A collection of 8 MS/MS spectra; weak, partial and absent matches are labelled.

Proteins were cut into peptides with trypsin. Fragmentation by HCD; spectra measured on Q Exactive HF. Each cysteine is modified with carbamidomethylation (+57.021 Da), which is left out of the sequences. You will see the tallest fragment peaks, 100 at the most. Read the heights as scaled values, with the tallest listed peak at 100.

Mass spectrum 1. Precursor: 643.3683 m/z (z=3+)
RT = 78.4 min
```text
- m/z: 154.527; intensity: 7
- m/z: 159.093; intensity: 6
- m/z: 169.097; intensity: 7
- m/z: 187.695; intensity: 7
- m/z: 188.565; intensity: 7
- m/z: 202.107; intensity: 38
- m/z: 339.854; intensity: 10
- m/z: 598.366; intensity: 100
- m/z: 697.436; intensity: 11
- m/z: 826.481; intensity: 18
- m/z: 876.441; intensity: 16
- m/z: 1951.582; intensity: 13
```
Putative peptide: FTSEQVLALLEVPALAAR
Probability: 0.60
Peak assignments:
169.097 int. PA
598.366 y6
697.436 y7
826.481 y8
876.441 b8

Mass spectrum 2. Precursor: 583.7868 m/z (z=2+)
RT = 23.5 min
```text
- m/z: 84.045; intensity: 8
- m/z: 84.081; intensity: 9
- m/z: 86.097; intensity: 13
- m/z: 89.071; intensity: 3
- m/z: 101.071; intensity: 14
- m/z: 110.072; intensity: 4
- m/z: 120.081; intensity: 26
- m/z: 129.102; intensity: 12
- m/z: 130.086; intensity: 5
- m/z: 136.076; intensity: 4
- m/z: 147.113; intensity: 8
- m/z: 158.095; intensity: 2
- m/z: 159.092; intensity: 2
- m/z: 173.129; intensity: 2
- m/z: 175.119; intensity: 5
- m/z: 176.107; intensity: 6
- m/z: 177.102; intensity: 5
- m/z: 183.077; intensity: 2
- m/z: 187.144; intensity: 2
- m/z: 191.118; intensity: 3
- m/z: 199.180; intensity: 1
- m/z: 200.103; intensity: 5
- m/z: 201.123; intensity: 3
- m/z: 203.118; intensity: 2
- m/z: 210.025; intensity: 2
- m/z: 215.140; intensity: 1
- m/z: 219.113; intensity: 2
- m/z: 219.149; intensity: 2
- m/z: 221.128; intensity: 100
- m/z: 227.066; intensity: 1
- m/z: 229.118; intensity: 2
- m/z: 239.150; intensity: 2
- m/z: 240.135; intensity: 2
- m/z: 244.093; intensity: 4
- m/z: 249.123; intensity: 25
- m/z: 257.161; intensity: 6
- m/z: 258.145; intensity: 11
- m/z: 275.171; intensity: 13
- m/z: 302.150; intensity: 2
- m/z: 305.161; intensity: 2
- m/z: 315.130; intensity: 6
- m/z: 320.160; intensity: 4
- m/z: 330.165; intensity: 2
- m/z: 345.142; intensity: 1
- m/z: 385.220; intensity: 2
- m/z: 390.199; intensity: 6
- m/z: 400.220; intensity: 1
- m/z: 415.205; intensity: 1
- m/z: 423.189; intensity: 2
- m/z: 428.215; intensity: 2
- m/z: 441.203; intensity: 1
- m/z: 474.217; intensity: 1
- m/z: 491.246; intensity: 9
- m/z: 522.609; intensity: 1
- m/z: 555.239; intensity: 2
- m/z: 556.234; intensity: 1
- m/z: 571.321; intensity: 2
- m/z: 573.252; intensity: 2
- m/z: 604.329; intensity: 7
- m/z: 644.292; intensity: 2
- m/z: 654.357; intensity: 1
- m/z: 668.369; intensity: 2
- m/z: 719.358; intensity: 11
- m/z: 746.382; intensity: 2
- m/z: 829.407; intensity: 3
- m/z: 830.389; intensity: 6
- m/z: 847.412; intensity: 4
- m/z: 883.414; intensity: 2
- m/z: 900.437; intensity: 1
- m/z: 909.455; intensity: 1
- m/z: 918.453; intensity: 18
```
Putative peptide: TFAQDLTDQK
Probability: 0.99
Mass error: -2.1 ppm
Bonds covered: 8 of 9
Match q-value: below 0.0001
Peak assignments:
84.045 imm. Q-NH3
84.081 imm. K-NH3
86.097 imm. L/I
101.071 imm. Q
120.081 imm. F
129.102 y1-H2O
130.086 y1-NH3
147.113 y1
187.144 int. LT-CO
191.118 int. FA-CO
200.103 int. AQ
201.123 int. DL-CO
215.140 int. LT
219.113 int. FA
221.128 a2
229.118 int. DL
244.093 int. QD
249.123 b2
257.161 y2-H2O
258.145 y2-NH3
275.171 y2
302.150 b3-H2O
315.130 int. AQD
320.160 b3
330.165 int. DLT
345.142 int. TDQ
390.199 y3
415.205 y7-H2O++
428.215 int. AQDL
474.217 y4-NH3
491.246 y4
604.329 y5
719.358 y6
829.407 y7-H2O
830.389 y7-NH3
847.412 y7
900.437 y8-H2O
918.453 y8

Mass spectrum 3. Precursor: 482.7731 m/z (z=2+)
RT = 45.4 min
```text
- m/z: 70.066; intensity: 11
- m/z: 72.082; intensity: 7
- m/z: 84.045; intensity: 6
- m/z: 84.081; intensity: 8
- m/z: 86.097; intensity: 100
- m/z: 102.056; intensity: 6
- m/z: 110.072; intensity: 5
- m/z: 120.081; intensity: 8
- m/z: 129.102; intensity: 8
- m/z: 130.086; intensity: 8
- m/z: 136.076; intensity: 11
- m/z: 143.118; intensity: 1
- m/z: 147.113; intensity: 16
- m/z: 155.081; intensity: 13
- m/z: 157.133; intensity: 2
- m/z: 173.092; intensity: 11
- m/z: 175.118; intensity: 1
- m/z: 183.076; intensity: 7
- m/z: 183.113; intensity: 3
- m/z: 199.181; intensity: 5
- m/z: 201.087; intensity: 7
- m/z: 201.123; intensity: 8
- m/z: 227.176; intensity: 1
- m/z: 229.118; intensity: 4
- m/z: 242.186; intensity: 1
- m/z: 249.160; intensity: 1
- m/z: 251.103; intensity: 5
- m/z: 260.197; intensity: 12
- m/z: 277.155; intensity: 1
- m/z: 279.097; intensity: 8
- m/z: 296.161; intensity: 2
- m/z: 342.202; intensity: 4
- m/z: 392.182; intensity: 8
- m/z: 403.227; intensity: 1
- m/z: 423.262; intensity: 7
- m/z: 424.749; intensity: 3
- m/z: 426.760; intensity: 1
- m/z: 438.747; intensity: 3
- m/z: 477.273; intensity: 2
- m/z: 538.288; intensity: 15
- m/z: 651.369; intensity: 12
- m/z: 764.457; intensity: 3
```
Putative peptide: EALLDYLK
Probability: 0.99
Mass error: +4.1 ppm
Bonds covered: 6 of 7
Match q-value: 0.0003
Peak assignments:
84.045 imm. E-H2O
84.081 imm. K-NH3
86.097 imm. L/I
102.056 a1
129.102 y1-H2O
130.086 y1-NH3
136.076 imm. Y
147.113 y1
173.092 a2
183.076 b2-H2O
199.181 int. LL-CO
201.087 b2
201.123 int. LD-CO
227.176 int. LL
229.118 int. LD
242.186 y2-H2O
249.160 int. YL-CO
251.103 int. DY-CO
260.197 y2
277.155 int. YL
279.097 int. DY
296.161 b3-H2O
342.202 int. LLD
392.182 int. LDY
423.262 y3
538.288 y4
651.369 y5
764.457 y6

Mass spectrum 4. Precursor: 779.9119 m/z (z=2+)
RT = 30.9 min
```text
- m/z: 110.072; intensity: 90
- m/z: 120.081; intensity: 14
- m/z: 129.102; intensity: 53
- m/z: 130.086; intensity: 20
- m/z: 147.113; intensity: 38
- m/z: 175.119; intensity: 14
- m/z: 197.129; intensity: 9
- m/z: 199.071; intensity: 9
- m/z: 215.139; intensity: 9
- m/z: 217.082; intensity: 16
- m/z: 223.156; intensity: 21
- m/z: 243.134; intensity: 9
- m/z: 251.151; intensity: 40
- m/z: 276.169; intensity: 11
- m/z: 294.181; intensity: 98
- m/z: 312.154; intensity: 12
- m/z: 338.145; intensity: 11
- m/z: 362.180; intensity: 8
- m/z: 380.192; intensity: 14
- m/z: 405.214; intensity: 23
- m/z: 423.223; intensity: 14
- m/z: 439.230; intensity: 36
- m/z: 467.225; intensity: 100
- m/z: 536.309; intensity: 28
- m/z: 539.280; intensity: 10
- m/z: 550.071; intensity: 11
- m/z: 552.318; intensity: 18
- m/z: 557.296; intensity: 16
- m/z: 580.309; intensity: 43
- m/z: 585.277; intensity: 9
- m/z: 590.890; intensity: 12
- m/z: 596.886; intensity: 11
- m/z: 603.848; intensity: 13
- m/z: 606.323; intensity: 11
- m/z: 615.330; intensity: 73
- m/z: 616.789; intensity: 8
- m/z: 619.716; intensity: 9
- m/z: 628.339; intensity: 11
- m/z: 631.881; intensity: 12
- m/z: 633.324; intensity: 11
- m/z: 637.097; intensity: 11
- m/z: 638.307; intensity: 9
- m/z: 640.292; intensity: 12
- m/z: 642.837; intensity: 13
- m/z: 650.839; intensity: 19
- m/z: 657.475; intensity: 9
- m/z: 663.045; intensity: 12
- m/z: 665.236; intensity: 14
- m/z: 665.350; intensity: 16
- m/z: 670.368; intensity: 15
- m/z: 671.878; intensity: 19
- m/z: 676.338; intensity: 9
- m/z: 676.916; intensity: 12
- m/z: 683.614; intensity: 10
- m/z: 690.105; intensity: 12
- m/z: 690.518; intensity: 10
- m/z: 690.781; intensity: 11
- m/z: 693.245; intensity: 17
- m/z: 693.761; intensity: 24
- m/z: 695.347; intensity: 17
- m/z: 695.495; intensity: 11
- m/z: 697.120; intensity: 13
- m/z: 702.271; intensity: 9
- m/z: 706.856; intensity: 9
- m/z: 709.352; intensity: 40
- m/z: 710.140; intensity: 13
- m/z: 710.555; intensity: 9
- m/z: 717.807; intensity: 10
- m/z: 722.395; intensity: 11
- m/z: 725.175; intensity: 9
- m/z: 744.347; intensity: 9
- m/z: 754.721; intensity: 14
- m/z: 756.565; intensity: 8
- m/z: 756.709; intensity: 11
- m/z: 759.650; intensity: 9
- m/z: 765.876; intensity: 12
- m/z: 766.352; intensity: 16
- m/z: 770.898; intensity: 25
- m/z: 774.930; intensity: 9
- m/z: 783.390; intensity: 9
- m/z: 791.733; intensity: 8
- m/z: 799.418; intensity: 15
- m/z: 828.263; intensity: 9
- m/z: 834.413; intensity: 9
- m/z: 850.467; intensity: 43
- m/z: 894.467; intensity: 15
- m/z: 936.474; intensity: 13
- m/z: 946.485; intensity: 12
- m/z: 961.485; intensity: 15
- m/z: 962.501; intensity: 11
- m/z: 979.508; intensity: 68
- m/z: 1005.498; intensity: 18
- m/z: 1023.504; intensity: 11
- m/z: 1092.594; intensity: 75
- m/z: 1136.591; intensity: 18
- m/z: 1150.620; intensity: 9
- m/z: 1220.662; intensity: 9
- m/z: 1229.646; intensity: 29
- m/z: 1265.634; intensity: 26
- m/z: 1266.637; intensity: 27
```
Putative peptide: DTLHLEGKELEFK
Probability: 0.99
Mass error: +3.4 ppm
Bonds covered: 11 of 12
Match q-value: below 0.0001
Peak assignments:
110.072 imm. H
120.081 imm. F
129.102 y1-H2O
130.086 y1-NH3
147.113 y1
197.129 int. TL-H2O
199.071 b2-H2O
215.139 int. TL
217.082 b2
223.156 int. LH-CO
243.134 int. LE
251.151 int. LH
276.169 y2-H2O
294.181 y2
312.154 b3-H2O
362.180 int. HLE-H2O
380.192 int. HLE
405.214 y3-H2O
423.223 y3
439.230 a4
467.225 b4
536.309 y4
552.318 a5
580.309 b5
606.323 y10-H2O++
615.330 y10++
633.324 b11++
665.350 y5
671.878 y11++
706.856 b12++
709.352 b6
722.395 y12++
770.898 parent-H2O++
850.467 y7
894.467 b8
979.508 y8
1005.498 b9-H2O
1023.504 b9
1092.594 y9
1136.591 b10
1229.646 y10
1265.634 b11
1266.637 b11 isotope

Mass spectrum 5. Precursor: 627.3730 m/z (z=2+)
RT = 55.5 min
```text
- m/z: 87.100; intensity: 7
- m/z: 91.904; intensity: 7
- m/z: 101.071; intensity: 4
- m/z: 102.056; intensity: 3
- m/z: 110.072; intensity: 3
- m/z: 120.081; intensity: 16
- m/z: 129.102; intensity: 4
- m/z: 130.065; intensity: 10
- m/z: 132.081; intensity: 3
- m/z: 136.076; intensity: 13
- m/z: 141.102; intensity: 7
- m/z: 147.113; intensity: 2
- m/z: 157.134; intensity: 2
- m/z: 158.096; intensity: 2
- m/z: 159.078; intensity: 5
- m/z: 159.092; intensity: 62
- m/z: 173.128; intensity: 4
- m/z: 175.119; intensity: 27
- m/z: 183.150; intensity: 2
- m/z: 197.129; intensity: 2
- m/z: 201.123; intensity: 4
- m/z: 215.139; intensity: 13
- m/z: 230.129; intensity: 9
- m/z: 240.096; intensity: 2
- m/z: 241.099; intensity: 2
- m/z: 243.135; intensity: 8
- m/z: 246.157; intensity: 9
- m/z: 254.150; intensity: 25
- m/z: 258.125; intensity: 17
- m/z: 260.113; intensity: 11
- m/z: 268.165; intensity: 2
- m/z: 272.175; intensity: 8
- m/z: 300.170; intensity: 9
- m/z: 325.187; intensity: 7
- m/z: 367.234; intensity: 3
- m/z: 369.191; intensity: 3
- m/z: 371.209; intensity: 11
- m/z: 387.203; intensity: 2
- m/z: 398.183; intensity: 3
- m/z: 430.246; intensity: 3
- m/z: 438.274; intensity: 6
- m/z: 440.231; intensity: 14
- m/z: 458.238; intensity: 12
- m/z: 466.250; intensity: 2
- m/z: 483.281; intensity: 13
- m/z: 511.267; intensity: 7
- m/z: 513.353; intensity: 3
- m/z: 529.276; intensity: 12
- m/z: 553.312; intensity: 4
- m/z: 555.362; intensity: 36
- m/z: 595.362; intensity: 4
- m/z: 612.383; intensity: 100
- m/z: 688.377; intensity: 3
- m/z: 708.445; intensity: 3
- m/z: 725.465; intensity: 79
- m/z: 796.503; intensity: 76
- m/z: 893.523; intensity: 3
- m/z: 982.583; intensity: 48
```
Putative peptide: ASIWALGPLVAR
Probability: 0.99
Mass error: +1.8 ppm
Bonds covered: 8 of 11
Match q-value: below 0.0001
Peak assignments:
159.078 b2
159.092 imm. W
173.128 int. SI-CO
175.119 y1
201.123 int. SI
230.129 int. WA-CO
246.157 y2
254.150 b3-H2O
258.125 int. WA
268.165 int. LGP
272.175 int. IW-CO
300.170 int. IW
367.234 int. GPLV
369.191 int. SIW-H2O
371.209 int. IWA
387.203 int. SIW
430.246 a4
440.231 b4-H2O
458.238 b4
483.281 y9-NH3++
511.267 b5-H2O
529.276 b5
555.362 y5
595.362 y6-NH3
612.383 y6
708.445 y7-NH3
725.465 y7
796.503 y8
982.583 y9

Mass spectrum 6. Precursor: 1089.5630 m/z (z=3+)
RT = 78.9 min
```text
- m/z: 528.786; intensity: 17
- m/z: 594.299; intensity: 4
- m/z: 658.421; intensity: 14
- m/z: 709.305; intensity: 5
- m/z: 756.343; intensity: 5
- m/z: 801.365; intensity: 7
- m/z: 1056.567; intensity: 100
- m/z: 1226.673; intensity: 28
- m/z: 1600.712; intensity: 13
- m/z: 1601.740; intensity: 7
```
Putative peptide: EADYFLQEHAPDIAIVDLGLPGEDGLSLIR
Probability: 0.60
Peak assignments:
528.786 y10++
658.421 y6
756.343 b13-H2O++
1056.567 y10
1226.673 y12
1600.712 b14

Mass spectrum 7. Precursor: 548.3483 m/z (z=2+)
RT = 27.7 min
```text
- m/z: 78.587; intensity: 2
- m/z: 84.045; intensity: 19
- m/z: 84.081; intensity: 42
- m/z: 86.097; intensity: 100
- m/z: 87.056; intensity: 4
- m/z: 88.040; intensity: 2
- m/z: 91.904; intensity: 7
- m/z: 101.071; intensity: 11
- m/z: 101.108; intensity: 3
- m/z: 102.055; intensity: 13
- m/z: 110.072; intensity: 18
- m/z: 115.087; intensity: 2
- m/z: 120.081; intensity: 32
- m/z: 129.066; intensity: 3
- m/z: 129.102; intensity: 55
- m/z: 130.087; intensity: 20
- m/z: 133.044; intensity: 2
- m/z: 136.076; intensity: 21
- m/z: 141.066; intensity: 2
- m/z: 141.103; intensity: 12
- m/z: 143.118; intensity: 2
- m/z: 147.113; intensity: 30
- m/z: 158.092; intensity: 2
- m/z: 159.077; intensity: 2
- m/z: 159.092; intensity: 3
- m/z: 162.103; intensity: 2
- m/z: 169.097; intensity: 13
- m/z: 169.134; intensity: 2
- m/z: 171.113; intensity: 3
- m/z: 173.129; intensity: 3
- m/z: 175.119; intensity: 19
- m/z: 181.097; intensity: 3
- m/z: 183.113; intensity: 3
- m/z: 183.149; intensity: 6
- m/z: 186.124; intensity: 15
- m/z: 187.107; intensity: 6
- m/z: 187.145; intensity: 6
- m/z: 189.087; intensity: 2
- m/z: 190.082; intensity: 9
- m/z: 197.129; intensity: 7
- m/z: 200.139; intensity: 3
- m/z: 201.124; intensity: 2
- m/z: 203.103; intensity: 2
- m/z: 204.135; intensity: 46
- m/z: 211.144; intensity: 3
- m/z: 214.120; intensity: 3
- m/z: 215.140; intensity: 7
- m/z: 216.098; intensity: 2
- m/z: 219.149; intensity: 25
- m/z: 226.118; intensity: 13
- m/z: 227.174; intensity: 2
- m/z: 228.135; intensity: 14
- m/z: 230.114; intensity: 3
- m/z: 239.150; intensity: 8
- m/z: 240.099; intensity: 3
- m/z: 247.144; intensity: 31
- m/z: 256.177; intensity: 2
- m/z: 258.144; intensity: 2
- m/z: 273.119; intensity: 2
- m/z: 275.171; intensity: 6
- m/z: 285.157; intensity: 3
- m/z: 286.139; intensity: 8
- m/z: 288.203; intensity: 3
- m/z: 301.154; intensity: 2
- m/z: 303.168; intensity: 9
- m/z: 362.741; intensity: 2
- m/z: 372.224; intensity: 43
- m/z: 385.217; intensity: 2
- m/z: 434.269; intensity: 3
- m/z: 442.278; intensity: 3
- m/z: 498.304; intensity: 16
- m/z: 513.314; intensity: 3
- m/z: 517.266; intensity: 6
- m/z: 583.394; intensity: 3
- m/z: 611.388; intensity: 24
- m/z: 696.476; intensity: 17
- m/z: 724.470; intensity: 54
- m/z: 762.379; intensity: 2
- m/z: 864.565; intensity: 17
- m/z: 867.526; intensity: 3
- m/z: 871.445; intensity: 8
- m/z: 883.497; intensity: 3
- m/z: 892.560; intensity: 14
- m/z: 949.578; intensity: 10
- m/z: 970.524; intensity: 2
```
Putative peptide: VRLEILPAGK
Probability: 0.99
Mass error: +0.8 ppm
Bonds covered: 7 of 9
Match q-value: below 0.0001
Peak assignments:
84.045 imm. E-H2O
84.081 imm. K-NH3
86.097 imm. L/I
101.071 int. AG-CO
101.108 imm. K
102.055 imm. E
129.066 int. AG
129.102 y1-H2O
130.087 y1-NH3
141.103 int. PA-CO
147.113 y1
169.097 int. PA
183.149 int. LP-CO
186.124 y2-H2O
187.107 y2-NH3
204.135 y2
211.144 int. LP
226.118 int. PAG
227.174 int. IL
239.150 b2-NH3
256.177 b2
258.144 y3-NH3
275.171 y3
362.741 b6++
372.224 y4
498.304 b4
583.394 a5
611.388 b5
696.476 a6
724.470 b6
864.565 a8
892.560 b8
949.578 b9

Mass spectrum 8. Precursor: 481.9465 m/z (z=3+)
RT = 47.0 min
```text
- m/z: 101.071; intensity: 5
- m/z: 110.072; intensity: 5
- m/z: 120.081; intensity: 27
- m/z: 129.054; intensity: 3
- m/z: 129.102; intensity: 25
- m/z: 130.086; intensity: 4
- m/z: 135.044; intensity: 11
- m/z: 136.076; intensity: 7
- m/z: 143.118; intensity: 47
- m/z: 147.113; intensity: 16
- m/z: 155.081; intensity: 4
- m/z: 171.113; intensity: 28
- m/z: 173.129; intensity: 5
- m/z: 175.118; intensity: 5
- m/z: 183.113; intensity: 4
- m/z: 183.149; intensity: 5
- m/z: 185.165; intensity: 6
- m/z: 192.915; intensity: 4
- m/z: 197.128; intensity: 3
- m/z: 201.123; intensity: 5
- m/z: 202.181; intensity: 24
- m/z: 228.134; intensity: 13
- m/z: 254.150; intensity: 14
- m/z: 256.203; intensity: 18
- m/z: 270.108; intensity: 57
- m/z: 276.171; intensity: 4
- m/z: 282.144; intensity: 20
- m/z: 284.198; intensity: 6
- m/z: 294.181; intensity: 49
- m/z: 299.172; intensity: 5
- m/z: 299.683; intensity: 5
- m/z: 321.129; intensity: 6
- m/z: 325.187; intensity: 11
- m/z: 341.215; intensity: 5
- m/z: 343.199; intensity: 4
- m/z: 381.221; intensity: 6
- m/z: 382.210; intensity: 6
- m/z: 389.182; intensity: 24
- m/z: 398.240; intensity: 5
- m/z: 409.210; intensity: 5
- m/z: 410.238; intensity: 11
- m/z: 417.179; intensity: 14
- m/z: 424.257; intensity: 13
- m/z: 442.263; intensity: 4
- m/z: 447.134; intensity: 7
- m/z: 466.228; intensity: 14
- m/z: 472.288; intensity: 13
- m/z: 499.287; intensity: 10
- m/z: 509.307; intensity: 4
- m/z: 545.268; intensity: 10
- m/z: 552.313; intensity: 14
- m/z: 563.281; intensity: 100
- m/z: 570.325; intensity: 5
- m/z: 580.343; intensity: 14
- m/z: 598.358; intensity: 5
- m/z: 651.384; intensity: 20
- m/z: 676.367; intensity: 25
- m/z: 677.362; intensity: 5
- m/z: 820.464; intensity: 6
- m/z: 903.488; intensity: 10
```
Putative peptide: VAVATVGAVLPGDFK
Probability: 0.99
Mass error: +3.0 ppm
Bonds covered: 11 of 14
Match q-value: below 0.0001
Peak assignments:
120.081 imm. F
129.102 y1-H2O
130.086 y1-NH3
143.118 a2
147.113 y1
155.081 int. PG
171.113 b2
173.129 int. TV-CO
183.113 int. TV-H2O
201.123 int. TV
228.134 int. VGA
270.108 int. PGD
276.171 y2-H2O
282.144 y5++
284.198 int. AVL
294.181 y2
341.215 b4
343.199 int. AVAT
409.210 y3
417.179 int. PGDF
424.257 b5-H2O
442.263 b5
466.228 y4
545.268 y5-H2O
552.313 y11++
563.281 y5
580.343 b7-H2O
598.358 b7
651.384 b8-H2O
676.367 y6
903.488 y9